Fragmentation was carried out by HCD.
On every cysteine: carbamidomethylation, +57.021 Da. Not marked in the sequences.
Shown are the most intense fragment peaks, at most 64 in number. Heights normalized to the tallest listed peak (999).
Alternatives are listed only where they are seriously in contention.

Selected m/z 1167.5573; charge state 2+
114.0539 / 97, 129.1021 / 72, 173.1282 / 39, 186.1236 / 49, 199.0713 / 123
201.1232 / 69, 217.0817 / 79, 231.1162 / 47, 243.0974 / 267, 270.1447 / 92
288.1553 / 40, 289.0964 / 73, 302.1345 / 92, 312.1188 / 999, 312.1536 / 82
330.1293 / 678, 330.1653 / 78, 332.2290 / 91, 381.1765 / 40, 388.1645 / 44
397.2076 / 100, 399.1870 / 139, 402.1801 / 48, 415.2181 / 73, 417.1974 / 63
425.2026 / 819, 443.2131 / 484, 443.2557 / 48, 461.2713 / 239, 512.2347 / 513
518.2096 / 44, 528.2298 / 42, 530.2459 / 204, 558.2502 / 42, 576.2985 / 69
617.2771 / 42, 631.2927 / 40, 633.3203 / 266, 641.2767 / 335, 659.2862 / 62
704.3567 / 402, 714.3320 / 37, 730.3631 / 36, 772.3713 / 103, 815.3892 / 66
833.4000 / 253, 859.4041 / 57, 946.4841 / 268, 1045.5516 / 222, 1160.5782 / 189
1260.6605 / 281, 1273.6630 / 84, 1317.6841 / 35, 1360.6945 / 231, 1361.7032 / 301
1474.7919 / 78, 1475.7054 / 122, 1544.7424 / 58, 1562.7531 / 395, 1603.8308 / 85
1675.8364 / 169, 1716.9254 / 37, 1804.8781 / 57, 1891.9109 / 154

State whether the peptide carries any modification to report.
Yes. Present: acetylation on the N-terminus.

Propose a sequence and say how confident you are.
(+42.01)-AESLSEISDSLDVLEAGDEGKK [secure]

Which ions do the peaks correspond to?
b1 (114.0539) | y1-H2O (129.1021) | internal-SL-CO (173.1282) | internal-GK (186.1236) | internal-ES-H2O (199.0713) | internal-SL (201.1232) | internal-ES (217.0817) | b2 (243.0974) | internal-SLS-H2O (270.1447) | internal-SLS (288.1553) | a3 (302.1345) | b3-H2O (312.1188) | internal-ESL-H2O (312.1536) | b3 (330.1293) | internal-ESL (330.1653) | y3 (332.2290) | a4 (415.2181) | internal-ESLS (417.1974) | b4-H2O (425.2026) | b4 (443.2131) | y4 (461.2713) | b5-H2O (512.2347) | b5 (530.2459) | y5 (576.2985) | a6 (631.2927) | y6 (633.3203) | b6-H2O (641.2767) | b6 (659.2862) | y7 (704.3567) | b7 (772.3713) | y8-H2O (815.3892) | y8 (833.4000) | b8 (859.4041) | y9 (946.4841) | y10 (1045.5516) | y11 (1160.5782) | y12 (1273.6630) | y13 (1360.6945) | y13 M+1 (1361.7032) | y15-H2O (1544.7424) | y15 (1562.7531) | y16 (1675.8364) | y17 (1804.8781) | y18 (1891.9109)